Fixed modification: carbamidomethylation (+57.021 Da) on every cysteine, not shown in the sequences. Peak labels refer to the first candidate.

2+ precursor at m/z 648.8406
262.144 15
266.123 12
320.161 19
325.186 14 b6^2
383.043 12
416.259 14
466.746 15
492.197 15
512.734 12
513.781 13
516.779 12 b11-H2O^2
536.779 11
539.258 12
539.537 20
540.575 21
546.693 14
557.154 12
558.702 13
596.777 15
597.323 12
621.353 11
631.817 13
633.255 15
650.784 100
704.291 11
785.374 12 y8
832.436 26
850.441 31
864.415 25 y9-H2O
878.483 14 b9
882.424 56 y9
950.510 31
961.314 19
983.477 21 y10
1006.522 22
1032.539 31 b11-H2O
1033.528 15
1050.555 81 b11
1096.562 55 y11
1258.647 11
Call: TVLTPHTAGATLD (confidence 99%)
Precursor error: -4.2 ppm
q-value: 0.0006
From protein: Gluconate 2-dehydrogenase (CCNA_02230, A0A0H3C9W1)
Protein's organism: Caulobacter vibrioides
Measured neutral mass: 1295.667 Da
Peptide ends: one end was not made by the enzyme
Order not shown by the fragments: T1-V2, T7-G9, A10-T11, L12-D13

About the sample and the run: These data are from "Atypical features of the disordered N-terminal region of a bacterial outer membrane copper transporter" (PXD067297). Source organism: Caulobacter vibrioides NA1000. Sample details: strain: NA1000; medium: PYE. Proteins were subjected to digestion with trypsin. Spectra from timsTOF Pro.